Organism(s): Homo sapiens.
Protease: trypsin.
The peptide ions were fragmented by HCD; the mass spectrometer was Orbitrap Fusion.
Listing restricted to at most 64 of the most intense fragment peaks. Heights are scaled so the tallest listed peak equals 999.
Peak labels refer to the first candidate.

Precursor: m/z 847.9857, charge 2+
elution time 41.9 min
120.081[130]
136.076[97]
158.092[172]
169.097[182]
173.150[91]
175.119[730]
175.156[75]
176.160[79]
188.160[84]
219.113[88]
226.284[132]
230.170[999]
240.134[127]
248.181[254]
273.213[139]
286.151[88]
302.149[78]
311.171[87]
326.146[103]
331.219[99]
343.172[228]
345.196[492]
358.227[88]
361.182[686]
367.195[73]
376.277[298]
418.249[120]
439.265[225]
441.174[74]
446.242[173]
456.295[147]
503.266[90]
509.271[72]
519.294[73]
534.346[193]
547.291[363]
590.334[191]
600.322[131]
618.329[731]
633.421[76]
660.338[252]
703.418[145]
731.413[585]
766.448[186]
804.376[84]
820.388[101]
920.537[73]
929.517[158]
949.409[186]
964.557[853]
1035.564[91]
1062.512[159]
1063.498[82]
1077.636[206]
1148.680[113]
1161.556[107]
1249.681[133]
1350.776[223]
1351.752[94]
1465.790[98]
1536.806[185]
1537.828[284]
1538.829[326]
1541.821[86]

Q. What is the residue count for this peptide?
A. It contains 15 residues.

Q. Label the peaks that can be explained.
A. 175.119: y1; 456.295: y4; 766.448: y8; 964.557: y10; 1077.636: y11; 1148.680: y12; 1350.776: y14; 345.196: b1; 446.242: b2; 547.291: b3; 618.329: b4; 731.413: b5; 929.517: b7; 158.092: y1-NH3; 439.265: y4-NH3; 600.322: b4-H2O; 418.249: a2; 519.294: a3; 590.334: a4; 703.418: a5; 169.097: internal PA; 240.134: internal PAA; 311.171: internal PAAA; 367.195: internal PTPA; 509.271: internal PTPAAA; 230.170: tag ion

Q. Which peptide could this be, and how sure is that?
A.
* (+229.16)-DTTALPTPAAAPAIR - almost certain

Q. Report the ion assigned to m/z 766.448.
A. The peak at m/z 766.448 comes from y8, that is, the last 8 residues (PAAAPAIR), charge 1+.

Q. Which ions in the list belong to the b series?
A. b1, b2, b3, b4, b5 and b7.

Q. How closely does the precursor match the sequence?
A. Against the calculated m/z of 847.9856, the error is +0.2 ppm.